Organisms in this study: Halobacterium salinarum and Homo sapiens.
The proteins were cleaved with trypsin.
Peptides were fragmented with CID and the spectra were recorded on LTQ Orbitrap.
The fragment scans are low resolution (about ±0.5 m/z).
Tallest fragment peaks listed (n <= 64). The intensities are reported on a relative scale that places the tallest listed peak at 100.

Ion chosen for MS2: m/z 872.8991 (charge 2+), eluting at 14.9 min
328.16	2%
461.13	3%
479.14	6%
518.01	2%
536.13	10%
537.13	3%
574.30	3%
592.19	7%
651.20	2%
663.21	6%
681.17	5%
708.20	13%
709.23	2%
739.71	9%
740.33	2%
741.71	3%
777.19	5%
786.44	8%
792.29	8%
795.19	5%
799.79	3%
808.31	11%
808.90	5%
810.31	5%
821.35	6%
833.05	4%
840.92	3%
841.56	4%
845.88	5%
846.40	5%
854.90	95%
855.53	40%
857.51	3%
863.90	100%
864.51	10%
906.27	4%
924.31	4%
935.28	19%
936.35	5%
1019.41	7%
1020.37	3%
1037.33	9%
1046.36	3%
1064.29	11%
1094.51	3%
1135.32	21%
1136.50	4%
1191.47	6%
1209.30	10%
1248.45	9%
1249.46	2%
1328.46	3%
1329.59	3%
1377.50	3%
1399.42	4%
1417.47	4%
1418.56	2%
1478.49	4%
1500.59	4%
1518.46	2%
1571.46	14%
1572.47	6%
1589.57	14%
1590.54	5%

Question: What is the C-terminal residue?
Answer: Histidine (H).

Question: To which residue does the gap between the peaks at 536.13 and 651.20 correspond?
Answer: Measured gap 115.07 versus residue mass 115.03: a match to aspartate (D).

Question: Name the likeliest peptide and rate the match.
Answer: EHTELAENLGDHATAH [99%]

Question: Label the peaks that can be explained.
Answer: parent-H2O^2 at 863.90, y11 at 1135.32, y9 at 935.28, b15-H2O at 1571.46, b15 at 1589.57, y7 at 708.20, y10 at 1064.29, y15^2 at 808.31, y5 at 536.13, parent-NH3^2 at 864.51, b11 at 1209.30, b9 at 1037.33, y14^2 at 739.71, y12 at 1248.45, b7-H2O at 792.29, b5-H2O at 592.19, b9-H2O at 1019.41, y8 at 821.35, b4-H2O at 479.14, b11-H2O at 1191.47, b6-H2O at 663.21, b7 at 810.31, b15+i at 1590.54, b6 at 681.17, y9+i at 936.35, b13 at 1417.47, b8-H2O at 906.27, b14-H2O at 1500.59, b8 at 924.31, b13-H2O at 1399.42, y14 at 1478.49, y11+i at 1136.50, b12-H2O at 1328.46, b10 at 1094.51, y5+i at 537.13, y13 at 1377.50, b12-H2O+i at 1329.59, y10-H2O at 1046.36, y5-H2O at 518.01, b14 at 1518.46, b13+i at 1418.56, y7+i at 709.23, y12+i at 1249.46, y6 at 651.20, y3 at 328.16